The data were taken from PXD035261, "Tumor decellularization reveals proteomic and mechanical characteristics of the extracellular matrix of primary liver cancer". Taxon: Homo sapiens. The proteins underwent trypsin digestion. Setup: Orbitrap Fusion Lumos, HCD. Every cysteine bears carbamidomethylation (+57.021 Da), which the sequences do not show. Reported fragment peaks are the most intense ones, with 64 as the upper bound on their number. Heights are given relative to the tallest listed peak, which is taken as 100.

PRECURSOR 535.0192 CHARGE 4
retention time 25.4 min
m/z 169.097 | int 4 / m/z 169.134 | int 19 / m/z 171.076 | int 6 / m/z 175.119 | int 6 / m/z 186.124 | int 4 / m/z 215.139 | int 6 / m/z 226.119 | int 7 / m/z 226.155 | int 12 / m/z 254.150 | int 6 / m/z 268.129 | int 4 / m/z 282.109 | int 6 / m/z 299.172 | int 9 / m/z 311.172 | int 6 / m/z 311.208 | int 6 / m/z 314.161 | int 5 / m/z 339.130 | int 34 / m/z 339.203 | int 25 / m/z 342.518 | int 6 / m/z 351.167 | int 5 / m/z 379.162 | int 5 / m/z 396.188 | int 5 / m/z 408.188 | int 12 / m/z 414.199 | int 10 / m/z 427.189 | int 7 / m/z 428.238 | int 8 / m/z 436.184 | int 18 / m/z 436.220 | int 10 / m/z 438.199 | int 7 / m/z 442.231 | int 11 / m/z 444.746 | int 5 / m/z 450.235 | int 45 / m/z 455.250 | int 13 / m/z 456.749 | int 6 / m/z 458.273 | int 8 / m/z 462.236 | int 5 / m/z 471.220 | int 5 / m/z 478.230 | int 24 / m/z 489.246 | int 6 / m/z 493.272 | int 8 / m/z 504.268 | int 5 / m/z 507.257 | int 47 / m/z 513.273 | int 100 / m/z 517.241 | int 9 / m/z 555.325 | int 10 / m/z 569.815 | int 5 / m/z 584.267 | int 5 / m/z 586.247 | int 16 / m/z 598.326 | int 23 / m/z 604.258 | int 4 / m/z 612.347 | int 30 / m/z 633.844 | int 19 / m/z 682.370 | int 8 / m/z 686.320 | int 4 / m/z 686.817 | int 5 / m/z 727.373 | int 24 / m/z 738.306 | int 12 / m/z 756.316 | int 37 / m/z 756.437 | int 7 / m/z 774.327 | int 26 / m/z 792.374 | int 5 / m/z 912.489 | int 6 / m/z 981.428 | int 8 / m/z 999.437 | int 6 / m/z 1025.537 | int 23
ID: unidentified
Precursor neutral mass: 2136.048 Da